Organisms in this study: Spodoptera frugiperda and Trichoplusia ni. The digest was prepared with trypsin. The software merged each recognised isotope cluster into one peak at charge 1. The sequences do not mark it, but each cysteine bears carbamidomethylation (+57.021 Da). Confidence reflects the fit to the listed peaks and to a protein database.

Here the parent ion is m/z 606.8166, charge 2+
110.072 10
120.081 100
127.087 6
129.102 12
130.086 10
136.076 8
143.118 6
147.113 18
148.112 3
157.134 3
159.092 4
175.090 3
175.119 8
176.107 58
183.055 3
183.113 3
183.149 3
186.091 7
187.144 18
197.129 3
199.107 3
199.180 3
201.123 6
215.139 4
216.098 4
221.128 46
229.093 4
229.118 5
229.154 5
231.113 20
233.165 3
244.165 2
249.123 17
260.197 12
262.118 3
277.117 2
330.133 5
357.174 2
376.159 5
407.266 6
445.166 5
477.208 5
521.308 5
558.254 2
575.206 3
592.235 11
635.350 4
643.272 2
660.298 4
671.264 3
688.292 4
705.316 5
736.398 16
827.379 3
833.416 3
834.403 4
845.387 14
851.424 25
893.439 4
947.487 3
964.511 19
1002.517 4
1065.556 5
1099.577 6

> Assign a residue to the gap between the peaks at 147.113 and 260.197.
Between the peaks lies a gap of 113.084, matching leucine or isoleucine (L/I), for which the residue mass is 113.084.

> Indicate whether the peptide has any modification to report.
No modifications to list.

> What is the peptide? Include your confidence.
FTLDTNNFIK
Conf.: 99%

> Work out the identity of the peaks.
imm(F) at 120.081; y1-H2O at 129.102; y1-NH3 at 130.086; y1 at 147.113; int(TL-CO) at 187.144; int(TL-H2O) at 197.129; int(LD-CO) at 201.123; int(TL) at 215.139; int(TN) at 216.098; a2 at 221.128; int(NN) at 229.093; int(LD) at 229.118; b2-H2O at 231.113; b2 at 249.123; y2 at 260.197; int(NF) at 262.118; int(NNF) at 376.159; y3 at 407.266; int(DTNN) at 445.166; int(TNNF) at 477.208; y4 at 521.308; y5 at 635.350; y6 at 736.398; y7-H2O at 833.416; y7-NH3 at 834.403; y7 at 851.424; y8-NH3 at 947.487; y8 at 964.511; y9 at 1065.556

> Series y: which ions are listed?
y1, y2, y3, y4, y5, y6, y7, y8 and y9.

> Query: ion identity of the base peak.
m/z 120.081, ion imm(F), the immonium ion of phenylalanine.

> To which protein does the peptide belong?
Acireductone dioxygenase (LOC118276682, A0A9R0EQ17, Spodoptera frugiperda), residues 136 to 145 (not unique: other genes encoding it, 1).